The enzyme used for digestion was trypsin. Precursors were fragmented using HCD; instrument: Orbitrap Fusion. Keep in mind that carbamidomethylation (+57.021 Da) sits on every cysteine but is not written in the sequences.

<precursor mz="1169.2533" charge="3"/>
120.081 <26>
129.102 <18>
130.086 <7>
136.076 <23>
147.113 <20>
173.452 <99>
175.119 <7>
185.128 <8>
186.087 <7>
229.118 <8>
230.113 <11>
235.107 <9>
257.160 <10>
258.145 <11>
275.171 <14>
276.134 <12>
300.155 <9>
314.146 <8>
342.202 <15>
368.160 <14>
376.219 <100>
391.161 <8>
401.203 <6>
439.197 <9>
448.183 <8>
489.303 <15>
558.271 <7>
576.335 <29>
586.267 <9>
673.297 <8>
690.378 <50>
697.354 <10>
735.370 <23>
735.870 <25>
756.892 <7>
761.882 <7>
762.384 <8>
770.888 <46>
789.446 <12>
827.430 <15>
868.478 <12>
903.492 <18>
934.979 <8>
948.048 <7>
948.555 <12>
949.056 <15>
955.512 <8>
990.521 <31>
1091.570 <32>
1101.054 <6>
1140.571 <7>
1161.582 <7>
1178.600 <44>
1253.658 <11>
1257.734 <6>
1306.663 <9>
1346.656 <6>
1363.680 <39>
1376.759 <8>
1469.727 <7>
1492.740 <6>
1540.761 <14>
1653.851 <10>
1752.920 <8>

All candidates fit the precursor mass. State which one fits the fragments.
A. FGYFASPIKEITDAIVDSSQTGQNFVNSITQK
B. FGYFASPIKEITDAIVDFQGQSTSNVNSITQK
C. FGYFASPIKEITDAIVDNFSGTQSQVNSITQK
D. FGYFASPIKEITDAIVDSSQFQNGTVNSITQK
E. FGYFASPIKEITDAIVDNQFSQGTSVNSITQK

Best fit: B
b and y ions that find a matching peak: 20 for A, 25 for B, 19 for C, 19 for D and 19 for E.

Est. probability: 0.98
Peak assignments: y1 147.113, y2 275.171, y3 376.219, y4 489.303, y5 576.335, y6 690.378, y7 789.446, y8 903.492, y9 990.521, y10 1091.570, y11 1178.600, y12 1306.663, y13 1363.680, b3 368.160, b5 586.267, b6 673.297, b10 1140.571, b11 1253.658, b13 1469.727, b13++ 735.370, b14 1540.761, b14++ 770.888, b15 1653.851, b15++ 827.430, b16 1752.920, y1-H2O 129.102, y1-NH3 130.086, y2-H2O 257.160, y2-NH3 258.145, y11-NH3 1161.582, y13-NH3 1346.656, b14-H2O++ 761.882, a5 558.271, internal-AI 185.128, internal-QG 186.087, internal-TQ 230.113, internal-FQ 276.134, internal-DAI 300.155, internal-QGQ 314.146, internal-DFQ 391.161, internal-ITDA 401.203, internal-GYFA 439.197, internal-DFQG 448.183, Imm-F 120.081, Imm-Y 136.076, b13++ iso1 735.870, b14-H2O++ iso1 762.384